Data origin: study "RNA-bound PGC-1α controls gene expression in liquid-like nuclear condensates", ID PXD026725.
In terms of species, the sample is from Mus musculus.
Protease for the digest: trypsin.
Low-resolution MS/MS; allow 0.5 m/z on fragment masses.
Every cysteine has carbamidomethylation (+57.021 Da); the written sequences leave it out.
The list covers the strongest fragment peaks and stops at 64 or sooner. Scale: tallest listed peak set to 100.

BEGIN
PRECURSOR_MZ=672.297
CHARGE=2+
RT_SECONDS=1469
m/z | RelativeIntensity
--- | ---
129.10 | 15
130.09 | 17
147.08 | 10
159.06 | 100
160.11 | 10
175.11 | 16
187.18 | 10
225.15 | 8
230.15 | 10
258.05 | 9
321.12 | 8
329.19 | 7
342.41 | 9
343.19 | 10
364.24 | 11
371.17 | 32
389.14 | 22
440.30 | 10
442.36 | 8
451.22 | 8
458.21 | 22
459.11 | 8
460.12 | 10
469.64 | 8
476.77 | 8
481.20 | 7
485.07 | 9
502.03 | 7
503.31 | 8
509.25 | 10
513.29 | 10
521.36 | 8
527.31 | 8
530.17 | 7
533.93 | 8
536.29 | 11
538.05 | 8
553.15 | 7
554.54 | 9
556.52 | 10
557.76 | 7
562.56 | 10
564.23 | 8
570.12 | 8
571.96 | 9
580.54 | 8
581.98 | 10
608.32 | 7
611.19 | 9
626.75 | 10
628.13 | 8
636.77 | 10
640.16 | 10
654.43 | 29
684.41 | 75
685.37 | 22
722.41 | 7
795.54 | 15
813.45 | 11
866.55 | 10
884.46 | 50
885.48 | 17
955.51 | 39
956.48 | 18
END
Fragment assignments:
147.08	y(1) +K
321.12	y(3) +SS
458.21	y(4) +H
684.41	y(6) +PE
813.45	y(7) +E
884.46	y(8) +A
955.51	y(9) +A
389.14	b(3) +DSW
460.12	b(4) +A
129.10	y(1)-H2O
130.09	y(1)-NH3
440.30	y(4)-H2O
371.17	b(3)-H2O
513.29	b(5)-H2O
175.11	a(2)
503.31	a(5)
159.06	imm(W)
459.11	y(4) 13C
685.37	y(6) 13C
885.48	y(8) 13C
956.48	y(9) 13C
Candidates:
1. DSWAAEPEHSSK (0.99)
Modifications: none
Chemical formula: C57H82N16O22
Calculated monoisotopic mass: 1342.5790 Da
Matched intensity: 56%
Bond coverage: 7 of 11
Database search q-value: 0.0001
Protein match: Zinc fingers and homeoboxes protein 2 (Zhx2, Q8C0C0)
Species: Mus musculus
Stretches of unproven order: D1-W3, P7-E8